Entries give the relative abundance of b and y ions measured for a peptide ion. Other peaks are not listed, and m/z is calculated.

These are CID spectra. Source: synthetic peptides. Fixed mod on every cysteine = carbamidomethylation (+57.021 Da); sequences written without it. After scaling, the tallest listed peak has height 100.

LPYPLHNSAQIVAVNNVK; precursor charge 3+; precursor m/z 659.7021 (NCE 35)
617.833 <100> [b11++]
644.373 <92> [y6]
743.441 <83> [y7]
561.291 <62> [b10++]
573.336 <45> [y5]
702.885 <33> [b13++]
856.525 <28> [y8]
802.449 <18> [y15++]
474.267 <15> [y4]
993.515 <12> [b9]
1121.574 <10> [b10]
497.261 <9> [b9++]
667.367 <9> [b12++]
984.584 <6> [y9]
932.507 <6> [y17++]
915.997 <5> [b17++]
809.441 <5> [b15++]
372.224 <5> [y7++]
492.795 <5> [y9++]
628.852 <4> [y12++]
866.462 <3> [b16++]
374.207 <3> [b3]
721.403 <3> [b6]
1234.658 <3> [b11]
471.260 <3> [b4]
461.743 <3> [b8++]
528.314 <2> [y10++]
753.923 <2> [y14++]
922.478 <2> [b8]
571.830 <2> [y11++]
360.224 <2> [y3]
211.144 <2> [b2]
428.766 <2> [y8++]
1055.621 <1> [y10]
584.344 <1> [b5]
835.446 <1> [b7]
361.205 <1> [b6++]
418.227 <1> [b7++]
287.171 <1> [y5++]
322.690 <1> [y6++]
1142.653 <1> [y11]
246.181 <1> [y2]
1256.696 <1> [y12]
1506.839 <1> [y14]

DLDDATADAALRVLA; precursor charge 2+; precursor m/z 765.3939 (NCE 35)
720.870 <100> [b14++]
664.328 <65> [b13++]
614.794 <36> [b12++]
1327.649 <17> [b13]
1228.580 <12> [b12]
713.467 <9> [y7]
458.309 <9> [y4]
651.338 <9> [y13++]
1072.479 <7> [b11]
707.880 <6> [y14++]
642.430 <6> [y6]
571.393 <5> [y5]
959.395 <4> [b10]
459.172 <3> [b4]
702.294 <3> [b7]
828.494 <3> [y8]
1000.579 <3> [y10]
302.207 <2> [y3]
631.257 <2> [b6]
530.209 <2> [b5]
899.531 <2> [y9]
888.358 <2> [b9]
817.321 <1> [b8]
1071.616 <1> [y11]
344.145 <1> [b3]
536.311 <1> [y11++]
414.751 <1> [y8++]
1186.643 <1> [y12]
1301.670 <1> [y13]
450.269 <1> [y9++]
229.118 <1> [b2]
357.237 <1> [y7++]

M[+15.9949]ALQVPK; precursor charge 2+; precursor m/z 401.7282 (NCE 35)
244.166 <100> [y2]
584.377 <92> [y5]
559.291 <74> [b5]
343.234 <41> [y3]
460.222 <41> [b4]
471.293 <39> [y4]
656.344 <39> [b6]
219.080 <38> [b2]
332.164 <29> [b3]
655.414 <19> [y6]
147.113 <18> [y1]
328.211 <7> [y6++]
292.692 <7> [y5++]
236.150 <2> [y4++]